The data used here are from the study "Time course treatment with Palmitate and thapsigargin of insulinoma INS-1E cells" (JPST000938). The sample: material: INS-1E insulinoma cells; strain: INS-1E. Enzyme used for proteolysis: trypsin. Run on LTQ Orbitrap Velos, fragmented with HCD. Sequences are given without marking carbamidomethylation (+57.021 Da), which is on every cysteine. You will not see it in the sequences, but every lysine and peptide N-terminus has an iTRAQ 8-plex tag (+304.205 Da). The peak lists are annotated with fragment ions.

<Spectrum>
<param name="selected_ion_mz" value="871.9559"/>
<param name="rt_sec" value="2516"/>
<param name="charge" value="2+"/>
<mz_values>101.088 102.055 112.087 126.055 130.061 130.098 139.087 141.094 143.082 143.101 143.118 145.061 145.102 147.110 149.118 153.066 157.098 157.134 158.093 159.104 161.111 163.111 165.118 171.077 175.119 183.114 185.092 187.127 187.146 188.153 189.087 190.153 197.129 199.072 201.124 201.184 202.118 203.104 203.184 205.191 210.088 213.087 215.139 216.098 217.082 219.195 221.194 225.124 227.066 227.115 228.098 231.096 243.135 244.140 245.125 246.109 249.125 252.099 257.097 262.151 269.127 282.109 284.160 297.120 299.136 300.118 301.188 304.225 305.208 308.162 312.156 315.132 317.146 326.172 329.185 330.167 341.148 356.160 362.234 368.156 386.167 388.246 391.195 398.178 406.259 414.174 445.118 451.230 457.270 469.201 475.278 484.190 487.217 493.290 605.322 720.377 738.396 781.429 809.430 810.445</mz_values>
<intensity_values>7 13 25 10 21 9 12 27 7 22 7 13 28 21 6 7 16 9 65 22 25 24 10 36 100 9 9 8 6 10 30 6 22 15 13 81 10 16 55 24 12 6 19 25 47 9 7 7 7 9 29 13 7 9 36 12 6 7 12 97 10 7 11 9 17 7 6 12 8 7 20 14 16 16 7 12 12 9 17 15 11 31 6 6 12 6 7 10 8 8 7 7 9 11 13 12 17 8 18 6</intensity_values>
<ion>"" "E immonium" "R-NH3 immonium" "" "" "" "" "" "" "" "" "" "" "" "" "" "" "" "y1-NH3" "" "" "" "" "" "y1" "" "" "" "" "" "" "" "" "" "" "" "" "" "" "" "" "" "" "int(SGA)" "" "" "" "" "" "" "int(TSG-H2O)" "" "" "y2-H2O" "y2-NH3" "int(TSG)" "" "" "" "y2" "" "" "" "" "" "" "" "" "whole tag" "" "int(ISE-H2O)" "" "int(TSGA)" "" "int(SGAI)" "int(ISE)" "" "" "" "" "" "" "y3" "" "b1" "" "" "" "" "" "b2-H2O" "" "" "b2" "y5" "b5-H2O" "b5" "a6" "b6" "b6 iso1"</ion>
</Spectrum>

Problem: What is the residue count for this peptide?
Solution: Peptide length = 14 residues.

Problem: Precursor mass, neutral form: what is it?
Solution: The value is 1741.897 Da, the product of (m/z − 1.00728) and 2.

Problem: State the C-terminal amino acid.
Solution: Arginine, symbol R.

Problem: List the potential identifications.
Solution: TSTSGAISELTESR
Estimated confidence: almost certain

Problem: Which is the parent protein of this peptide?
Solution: Sperm antigen with calponin homology and coiled-coil domains 1 (Specc1, A0A0G2K5D7, Rattus norvegicus), residues 75 to 88.

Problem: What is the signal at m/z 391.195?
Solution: m/z 391.195 is due to y3, that is, the last 3 residues (ESR), charge 1+.